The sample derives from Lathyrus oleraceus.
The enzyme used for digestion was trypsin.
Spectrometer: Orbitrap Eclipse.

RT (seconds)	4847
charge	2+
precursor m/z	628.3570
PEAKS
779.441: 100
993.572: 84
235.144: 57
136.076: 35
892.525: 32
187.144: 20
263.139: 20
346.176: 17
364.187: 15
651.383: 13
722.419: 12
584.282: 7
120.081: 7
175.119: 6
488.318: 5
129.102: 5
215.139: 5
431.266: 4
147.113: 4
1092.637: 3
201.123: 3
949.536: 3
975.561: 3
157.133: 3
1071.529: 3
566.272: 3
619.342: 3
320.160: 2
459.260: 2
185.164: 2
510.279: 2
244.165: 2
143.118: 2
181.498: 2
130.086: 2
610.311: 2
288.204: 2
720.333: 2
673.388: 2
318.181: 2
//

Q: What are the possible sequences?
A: YVTIGAYSLLR
Chance of being right: 99%

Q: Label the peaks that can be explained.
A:
- imm Y, 136.076
- y1, 175.119
- int. TI-CO, 187.144
- int. VT, 201.123
- int. TI, 215.139
- a2, 235.144
- b2, 263.139
- y2, 288.204
- b3-H2O, 346.176
- b3, 364.187
- b4-H2O, 459.260
- y4, 488.318
- y5, 651.383
- y6, 722.419
- y7, 779.441
- y8, 892.525
- y9-H2O, 975.561
- y9, 993.572
- y10, 1092.637

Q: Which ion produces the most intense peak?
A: That peak, m/z 779.441, is y7: the last 7 residues (GAYSLLR), charge 1+.

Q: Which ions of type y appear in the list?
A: y1, y2, y4, y5, y6, y7, y8, y9 and y10.

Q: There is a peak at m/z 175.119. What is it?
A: Ion: y1. m/z: 175.119. Corresponds to the last residue (R), charge 1+.